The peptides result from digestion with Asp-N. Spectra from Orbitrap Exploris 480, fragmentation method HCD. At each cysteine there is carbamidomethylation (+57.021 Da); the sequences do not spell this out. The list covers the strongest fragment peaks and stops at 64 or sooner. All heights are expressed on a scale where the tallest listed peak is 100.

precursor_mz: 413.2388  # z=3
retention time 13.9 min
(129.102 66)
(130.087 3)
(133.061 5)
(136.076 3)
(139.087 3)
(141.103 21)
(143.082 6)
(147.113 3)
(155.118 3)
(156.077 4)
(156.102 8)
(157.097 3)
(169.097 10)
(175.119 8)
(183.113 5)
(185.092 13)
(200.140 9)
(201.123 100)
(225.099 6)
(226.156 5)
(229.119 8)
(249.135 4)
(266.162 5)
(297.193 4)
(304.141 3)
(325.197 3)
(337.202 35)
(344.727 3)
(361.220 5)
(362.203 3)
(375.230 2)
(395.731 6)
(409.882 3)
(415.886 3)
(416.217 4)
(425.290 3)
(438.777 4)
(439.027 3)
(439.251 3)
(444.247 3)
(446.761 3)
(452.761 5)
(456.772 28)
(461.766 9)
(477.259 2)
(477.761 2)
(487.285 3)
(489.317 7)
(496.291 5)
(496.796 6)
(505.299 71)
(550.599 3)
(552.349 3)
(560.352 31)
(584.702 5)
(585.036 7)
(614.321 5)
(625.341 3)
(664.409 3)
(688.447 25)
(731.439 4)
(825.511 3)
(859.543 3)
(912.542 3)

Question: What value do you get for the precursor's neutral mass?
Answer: The expression (m/z − 1.00728) × 3 evaluates to 1236.695 Da.

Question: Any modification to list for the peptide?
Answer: No, nothing to report.

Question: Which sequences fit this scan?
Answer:
#1 DIPSHKAKSVR (prob. 0.99)

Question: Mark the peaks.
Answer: 201.123 = a2, 505.299 = y9(2+), 337.202 = y9(3+), 560.352 = y5, 456.772 = y8(2+), 688.447 = y6, 185.092 = int(PS), 200.140 = int(KA), 229.119 = b2, 175.119 = y1, 489.317 = y4, 225.099 = int(SH), 496.796 = y9-18(2+) isotope, 266.162 = int(HK), 496.291 = y9-18(2+), 361.220 = y3, 912.542 = y8, 157.097 = int(PS-28), 825.511 = y7, 439.251 = b8(2+), 344.727 = y6(2+)